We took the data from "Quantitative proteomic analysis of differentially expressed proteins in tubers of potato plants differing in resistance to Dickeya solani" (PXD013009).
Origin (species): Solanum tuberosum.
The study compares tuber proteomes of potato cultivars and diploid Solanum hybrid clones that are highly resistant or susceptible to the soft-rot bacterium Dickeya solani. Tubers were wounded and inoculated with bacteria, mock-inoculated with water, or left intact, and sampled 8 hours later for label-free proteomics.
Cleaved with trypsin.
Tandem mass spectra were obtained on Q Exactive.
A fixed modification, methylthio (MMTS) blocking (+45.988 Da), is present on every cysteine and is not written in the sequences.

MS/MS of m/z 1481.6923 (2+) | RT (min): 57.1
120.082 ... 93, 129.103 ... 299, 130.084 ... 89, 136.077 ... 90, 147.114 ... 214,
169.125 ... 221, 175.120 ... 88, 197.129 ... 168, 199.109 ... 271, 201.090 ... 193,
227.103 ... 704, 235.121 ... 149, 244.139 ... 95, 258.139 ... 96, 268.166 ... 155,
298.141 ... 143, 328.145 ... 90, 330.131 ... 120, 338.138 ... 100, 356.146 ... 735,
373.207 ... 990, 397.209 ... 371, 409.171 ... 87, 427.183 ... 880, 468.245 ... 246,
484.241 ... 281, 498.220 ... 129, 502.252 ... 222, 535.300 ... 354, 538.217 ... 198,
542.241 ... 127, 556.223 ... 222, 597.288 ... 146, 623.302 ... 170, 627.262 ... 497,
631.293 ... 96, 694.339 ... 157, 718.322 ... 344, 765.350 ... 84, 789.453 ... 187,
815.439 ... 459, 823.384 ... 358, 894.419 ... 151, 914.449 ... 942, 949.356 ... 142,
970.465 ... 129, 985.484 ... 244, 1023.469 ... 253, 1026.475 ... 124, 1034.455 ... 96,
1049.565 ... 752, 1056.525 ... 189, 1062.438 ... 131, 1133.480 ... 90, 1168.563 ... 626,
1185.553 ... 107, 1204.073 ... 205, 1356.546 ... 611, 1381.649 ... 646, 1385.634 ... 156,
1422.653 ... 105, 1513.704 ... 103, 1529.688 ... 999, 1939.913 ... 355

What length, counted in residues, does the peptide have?
28 amino acid residues.

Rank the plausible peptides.
AEPEEAPVAEPEAEKAEEAAPVSEEPEK
Probability: 99%

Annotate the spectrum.
147.11: y(1) | 373.21: y(3) | 502.25: y(4) | 631.29: y(5) | 718.32: y(6) | 914.45: y(8) | 985.48: y(9) | 1056.53: y(10) | 1185.55: y(11) | 1385.63: y(13) | 1939.91: y(18) | 970.47: y(18)^2 | 1168.56: y(22)^2 | 1204.07: y(23)^2 | 1381.65: y(26)^2 | 201.09: b(2) | 298.14: b(3) | 427.18: b(4) | 556.22: b(5) | 627.26: b(6) | 823.38: b(8) | 894.42: b(9) | 1023.47: b(10) | 129.10: y(1)-H2O | 130.08: y(1)-NH3 | 484.24: y(4)-H2O | 1026.48: y(19)-NH3^2 | 409.17: b(4)-H2O | 538.22: b(5)-H2O | 197.13: internal PV | 199.11: internal EP-CO | 227.10: internal EP | 268.17: internal APV | 330.13: internal EEA | 356.15: internal EPE | 397.21: internal EAPV | 623.30: internal PEEAPV